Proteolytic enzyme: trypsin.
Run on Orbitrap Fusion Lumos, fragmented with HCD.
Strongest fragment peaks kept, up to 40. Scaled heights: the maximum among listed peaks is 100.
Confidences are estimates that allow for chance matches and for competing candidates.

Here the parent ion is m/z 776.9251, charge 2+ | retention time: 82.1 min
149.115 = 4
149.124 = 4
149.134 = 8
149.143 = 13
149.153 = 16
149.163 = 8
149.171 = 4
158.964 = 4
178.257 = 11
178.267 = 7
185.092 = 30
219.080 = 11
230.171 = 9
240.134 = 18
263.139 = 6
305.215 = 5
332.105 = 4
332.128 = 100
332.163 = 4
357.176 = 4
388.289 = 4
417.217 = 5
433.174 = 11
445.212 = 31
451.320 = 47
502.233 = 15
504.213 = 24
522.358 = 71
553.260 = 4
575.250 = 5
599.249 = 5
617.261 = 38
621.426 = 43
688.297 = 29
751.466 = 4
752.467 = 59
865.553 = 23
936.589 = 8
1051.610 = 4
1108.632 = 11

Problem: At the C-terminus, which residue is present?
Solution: That is lysine (K).

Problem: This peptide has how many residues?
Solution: It contains 12 residues.

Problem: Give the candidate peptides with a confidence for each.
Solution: [Acetyl]-AAM[Oxidation]LGDAIMVAK[TMTpro]
Confidence: very strong

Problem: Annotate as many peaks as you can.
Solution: 185.09 [b2] | 219.08 [int. AM[Oxidation]] | 305.22 [intact tag] | 332.13 [b3] | 332.16 [int. AM[Oxidation]L] | 357.18 [int. LGDA] | 417.22 [a4] | 433.17 [int. M[Oxidation]LGD] | 445.21 [b4] | 451.32 [y1] | 502.23 [b5] | 522.36 [y2] | 553.26 [b6-CH4SO] | 599.25 [b6-H2O] | 617.26 [b6] | 621.43 [y3] | 688.30 [b7] | 752.47 [y4] | 865.55 [y5] | 936.59 [y6] | 1051.61 [y7] | 1108.63 [y8]